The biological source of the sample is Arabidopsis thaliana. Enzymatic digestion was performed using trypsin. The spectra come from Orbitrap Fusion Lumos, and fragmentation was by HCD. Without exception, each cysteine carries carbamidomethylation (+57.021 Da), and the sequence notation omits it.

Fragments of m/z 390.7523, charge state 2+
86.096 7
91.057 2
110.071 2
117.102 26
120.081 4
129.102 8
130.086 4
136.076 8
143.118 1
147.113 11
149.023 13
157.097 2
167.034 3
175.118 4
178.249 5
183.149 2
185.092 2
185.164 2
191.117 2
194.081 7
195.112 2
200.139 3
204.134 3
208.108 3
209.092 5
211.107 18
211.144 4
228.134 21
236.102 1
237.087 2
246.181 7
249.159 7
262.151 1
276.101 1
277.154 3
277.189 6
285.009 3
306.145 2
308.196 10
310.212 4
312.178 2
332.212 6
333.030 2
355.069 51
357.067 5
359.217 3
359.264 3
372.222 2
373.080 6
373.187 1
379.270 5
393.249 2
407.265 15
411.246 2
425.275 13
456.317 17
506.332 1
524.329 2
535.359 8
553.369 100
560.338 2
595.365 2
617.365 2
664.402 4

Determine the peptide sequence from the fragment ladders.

The precursor has m/z 390.7523 and charge 2+, which gives a neutral mass of 779.490 Da.

y series, C-terminal end first, starting from the mass of water plus a proton (19.018):
y1 147.113: +128.095 = K
y2 246.181: +99.068 = V
y3 359.264: +113.083 = L/I
y4 456.317: +97.053 = P
y5 553.369: +97.052 = P
Subtract the last y ion from the whole peptide (MH+): 227.13 = maybe A + R, or L/I + N, or Q + V; order not shown

Result: (227.13 Da)PPLVK, incomplete where a mass is shown. Read L as L or I.

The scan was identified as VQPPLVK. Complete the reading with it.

227.13 = VQ (calculated 227.127)
Total: 779.491 Da calculated, 779.490 Da from the precursor.

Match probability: 98%
Fragment ions: y1 = 147.113 | y2 = 246.181 | y3 = 359.264 | y4 = 456.317 | y5 = 553.369 | y5++ = 277.189 | b2 = 228.134 | y1-H2O = 129.102 | y1-NH3 = 130.086 | y6-NH3 = 664.402 | b2-NH3 = 211.107 | b6-NH3 = 617.365 | a2 = 200.139 | internal-PL-CO = 183.149 | internal-PP = 195.112 | internal-PL = 211.144 | internal-PPL = 308.196 | internal-PLV = 310.212 | internal-PPLV = 407.265 | immonium L/I = 86.096